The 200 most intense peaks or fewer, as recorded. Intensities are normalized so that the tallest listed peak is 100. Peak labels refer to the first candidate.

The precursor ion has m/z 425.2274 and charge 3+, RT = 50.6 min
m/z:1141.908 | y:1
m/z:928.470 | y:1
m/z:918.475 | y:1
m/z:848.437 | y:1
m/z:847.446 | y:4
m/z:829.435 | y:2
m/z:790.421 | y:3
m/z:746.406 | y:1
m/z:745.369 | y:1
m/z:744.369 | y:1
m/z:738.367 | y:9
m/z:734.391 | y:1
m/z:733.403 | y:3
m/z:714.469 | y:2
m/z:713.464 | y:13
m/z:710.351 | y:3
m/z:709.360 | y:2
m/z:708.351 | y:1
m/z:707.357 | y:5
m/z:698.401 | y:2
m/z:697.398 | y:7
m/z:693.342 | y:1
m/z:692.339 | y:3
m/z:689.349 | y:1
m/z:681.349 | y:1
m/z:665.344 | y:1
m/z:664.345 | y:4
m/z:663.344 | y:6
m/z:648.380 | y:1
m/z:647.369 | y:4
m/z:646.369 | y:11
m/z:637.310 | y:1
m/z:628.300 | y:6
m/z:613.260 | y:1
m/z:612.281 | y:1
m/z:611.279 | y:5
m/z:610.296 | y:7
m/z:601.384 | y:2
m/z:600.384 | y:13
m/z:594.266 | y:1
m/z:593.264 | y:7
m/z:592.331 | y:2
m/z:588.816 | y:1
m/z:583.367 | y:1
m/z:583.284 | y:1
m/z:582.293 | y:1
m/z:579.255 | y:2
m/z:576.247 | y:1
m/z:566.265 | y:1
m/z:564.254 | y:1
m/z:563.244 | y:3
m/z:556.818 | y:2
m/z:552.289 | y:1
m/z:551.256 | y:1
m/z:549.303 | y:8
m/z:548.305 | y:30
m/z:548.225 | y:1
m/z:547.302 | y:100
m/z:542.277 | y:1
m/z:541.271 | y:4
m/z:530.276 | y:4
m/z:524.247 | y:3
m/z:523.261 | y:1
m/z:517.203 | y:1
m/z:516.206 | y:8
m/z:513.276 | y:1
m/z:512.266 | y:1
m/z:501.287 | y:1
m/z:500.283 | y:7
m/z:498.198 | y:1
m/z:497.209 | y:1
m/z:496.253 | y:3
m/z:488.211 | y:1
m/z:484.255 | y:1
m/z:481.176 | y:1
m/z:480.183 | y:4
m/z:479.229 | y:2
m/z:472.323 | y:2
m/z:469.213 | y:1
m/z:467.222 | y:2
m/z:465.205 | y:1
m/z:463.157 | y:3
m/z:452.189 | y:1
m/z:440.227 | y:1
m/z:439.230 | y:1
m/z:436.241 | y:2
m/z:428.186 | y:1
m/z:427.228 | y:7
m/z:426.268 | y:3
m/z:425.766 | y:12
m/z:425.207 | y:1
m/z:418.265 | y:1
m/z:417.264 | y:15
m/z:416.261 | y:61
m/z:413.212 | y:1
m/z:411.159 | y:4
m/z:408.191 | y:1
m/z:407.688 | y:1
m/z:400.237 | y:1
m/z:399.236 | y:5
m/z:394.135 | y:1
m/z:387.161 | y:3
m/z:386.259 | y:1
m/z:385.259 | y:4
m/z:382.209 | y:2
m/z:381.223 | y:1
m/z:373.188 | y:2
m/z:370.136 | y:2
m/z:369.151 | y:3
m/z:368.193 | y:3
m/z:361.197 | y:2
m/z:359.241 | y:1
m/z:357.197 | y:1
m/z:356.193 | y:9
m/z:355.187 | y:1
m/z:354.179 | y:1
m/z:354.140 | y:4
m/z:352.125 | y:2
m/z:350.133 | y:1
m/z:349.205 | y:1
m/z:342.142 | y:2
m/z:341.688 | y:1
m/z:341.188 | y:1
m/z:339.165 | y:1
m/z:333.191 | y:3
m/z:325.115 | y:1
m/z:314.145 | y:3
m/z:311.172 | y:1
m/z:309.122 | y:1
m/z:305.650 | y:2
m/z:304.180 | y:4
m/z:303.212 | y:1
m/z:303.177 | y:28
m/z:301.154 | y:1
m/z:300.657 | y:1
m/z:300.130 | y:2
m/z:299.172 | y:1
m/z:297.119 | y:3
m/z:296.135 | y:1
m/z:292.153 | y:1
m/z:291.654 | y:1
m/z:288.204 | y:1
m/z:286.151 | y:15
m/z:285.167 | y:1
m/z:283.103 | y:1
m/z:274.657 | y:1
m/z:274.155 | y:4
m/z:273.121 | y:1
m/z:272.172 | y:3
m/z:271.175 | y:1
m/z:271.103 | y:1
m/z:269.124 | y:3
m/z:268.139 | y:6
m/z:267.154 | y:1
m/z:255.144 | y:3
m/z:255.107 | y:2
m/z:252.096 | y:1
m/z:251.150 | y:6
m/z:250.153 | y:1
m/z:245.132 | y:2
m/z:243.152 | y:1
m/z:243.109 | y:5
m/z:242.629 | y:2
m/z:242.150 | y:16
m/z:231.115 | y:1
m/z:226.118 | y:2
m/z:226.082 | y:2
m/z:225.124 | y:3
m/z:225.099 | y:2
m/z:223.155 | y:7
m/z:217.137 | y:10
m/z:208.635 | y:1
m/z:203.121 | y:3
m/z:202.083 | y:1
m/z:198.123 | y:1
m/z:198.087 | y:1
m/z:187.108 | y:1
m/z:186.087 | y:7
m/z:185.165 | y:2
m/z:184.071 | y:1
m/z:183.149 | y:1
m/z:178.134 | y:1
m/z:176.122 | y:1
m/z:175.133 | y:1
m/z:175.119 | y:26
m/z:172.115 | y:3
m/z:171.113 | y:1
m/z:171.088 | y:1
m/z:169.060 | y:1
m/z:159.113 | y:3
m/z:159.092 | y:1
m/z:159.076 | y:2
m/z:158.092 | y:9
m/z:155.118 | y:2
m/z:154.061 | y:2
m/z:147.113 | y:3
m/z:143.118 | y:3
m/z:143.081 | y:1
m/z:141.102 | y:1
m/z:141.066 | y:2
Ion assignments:
y1+ +R 175.12
y2+ +Q 303.18
y3+ +I 416.26
y3++ 208.64
y4+ +M 547.30
y4++ 274.16
y5+ +V 646.37
y6+ +S 733.40
y7+ +G 790.42
y8+ +G 847.45
y9+ +A 918.48
b2+ +IQ 242.15
b3+ +N 356.19
b4+ +A 427.23
b5+ +G 484.26
b6+ +G 541.27
b7+ +S 628.30
y1-NH3+ 158.09
y2-H2O+ 285.17
y2-NH3+ 286.15
y3-NH3+ 399.24
y4-NH3+ 530.28
y8-H2O+ 829.44
b2-NH3+ 225.12
b3-NH3+ 339.17
b5-NH3+ 467.22
b6-H2O+ 523.26
b6-NH3+ 524.25
b7-H2O+ 610.30
b7-NH3+ 611.28
b8-H2O+ 709.36
b8-NH3+ 710.35
a6+ 513.28
int(SV-CO) 159.11
int(GGS-H2O) 184.07
int(NA) 186.09
int(SV) 187.11
int(GGS) 202.08
int(VM-CO) 203.12
int(MI-CO) 217.14
int(VM) 231.12
int(QN) 243.11
int(MI) 245.13
int(AGGS) 273.12
int(NAGG) 300.13
int(QNA) 314.15
int(MIQ) 373.19
y1+ iso1 176.12
b2+ iso1 243.15
y4++ iso1 274.66
y2+ iso1 304.18
b3+ iso1 357.20
y3-NH3+ iso1 400.24
y3+ iso1 417.26
y3+ iso2 418.27
b6+ iso1 542.28
y4+ iso1 548.31
y4+ iso2 549.30
b7-NH3+ iso1 612.28
y5+ iso1 647.37
Top hit: IQNAGGSVMIQR
ID confidence: 0.99
Also possible: -
Elemental formula: C52H92N18O17S; Error: -0.4 ppm; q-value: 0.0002; Observed mass: 1272.660 Da

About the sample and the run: Biological source: Rattus norvegicus. Experimental condition: material: beta cell line (insulinoma cells); extract: anti-FLAG co-immunoprecipitate, on-bead tryptic digest. Digested with trypsin. The measurements used Q Exactive as the mass spectrometer and HCD for fragmentation.